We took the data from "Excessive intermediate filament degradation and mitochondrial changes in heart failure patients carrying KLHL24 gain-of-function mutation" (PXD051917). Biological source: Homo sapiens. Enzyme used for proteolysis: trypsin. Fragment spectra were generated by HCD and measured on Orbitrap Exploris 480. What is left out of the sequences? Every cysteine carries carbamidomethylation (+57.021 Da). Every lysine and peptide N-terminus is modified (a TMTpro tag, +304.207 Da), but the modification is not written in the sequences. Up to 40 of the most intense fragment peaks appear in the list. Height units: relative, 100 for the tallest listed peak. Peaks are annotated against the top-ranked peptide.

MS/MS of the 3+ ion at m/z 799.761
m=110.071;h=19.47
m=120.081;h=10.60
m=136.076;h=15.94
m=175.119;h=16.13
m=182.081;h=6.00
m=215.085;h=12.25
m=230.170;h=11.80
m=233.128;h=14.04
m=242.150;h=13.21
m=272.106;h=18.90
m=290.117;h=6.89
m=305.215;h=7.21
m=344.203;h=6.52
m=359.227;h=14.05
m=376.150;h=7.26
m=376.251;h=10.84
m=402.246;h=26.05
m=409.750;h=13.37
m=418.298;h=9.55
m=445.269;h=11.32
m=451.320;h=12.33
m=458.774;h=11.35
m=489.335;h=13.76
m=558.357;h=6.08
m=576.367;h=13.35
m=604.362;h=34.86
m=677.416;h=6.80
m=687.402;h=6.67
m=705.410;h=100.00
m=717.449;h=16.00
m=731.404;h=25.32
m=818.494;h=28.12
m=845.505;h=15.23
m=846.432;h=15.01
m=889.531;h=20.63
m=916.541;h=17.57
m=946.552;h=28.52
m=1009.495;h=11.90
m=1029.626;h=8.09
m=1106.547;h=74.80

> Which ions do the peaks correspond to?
[(136.08, "Imm-Y"), (175.12, "y1"), (242.15, "int. IAG"), (272.11, "int. GMT-H2O"), (290.12, "int. GMT"), (305.22, "intact tag"), (376.15, "int. PYD"), (376.25, "b1"), (402.25, "y3"), (489.34, "b2"), (558.36, "b3-H2O"), (576.37, "b3"), (677.42, "a4"), (687.40, "b4-H2O"), (705.41, "b4"), (731.40, "y6"), (818.49, "b5"), (846.43, "y7"), (889.53, "b6"), (946.55, "b7"), (1009.50, "y8"), (1106.55, "y9")]

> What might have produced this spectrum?
ALSEIAGMTLPYDTLDQVR, 99%

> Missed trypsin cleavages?
Missed cleavages: none.